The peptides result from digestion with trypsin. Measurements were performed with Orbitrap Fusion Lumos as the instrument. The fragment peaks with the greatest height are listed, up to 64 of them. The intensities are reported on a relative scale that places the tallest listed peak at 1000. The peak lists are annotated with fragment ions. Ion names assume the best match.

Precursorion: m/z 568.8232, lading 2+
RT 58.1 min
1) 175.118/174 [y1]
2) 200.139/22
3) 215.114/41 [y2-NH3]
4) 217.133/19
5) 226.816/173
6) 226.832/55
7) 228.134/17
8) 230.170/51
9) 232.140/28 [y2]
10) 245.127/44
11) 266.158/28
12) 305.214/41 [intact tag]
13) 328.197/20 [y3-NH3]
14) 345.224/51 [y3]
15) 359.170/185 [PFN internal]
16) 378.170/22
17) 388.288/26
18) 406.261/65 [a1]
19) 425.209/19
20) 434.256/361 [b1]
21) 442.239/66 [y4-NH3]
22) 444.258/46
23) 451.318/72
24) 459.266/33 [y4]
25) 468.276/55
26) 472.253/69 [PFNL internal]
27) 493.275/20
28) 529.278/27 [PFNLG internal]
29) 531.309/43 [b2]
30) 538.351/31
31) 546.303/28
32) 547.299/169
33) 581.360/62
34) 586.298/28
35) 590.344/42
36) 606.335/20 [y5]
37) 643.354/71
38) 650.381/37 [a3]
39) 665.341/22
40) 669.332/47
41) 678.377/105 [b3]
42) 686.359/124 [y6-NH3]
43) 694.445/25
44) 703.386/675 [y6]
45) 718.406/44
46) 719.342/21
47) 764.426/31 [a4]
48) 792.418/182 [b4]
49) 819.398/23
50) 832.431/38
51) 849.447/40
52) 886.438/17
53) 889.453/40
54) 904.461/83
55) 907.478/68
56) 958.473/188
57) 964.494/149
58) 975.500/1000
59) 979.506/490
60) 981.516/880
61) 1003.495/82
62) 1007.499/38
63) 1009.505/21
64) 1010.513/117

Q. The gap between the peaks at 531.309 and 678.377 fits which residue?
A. The spacing comes out at 147.068. That corresponds to phenylalanine (F), residue mass 147.068.

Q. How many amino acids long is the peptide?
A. 7 residues.

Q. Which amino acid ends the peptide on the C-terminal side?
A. R, arginine.

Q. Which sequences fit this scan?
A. {"[+304.2071]-EPFNLGR": "99%"}

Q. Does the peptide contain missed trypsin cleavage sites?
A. No site was missed.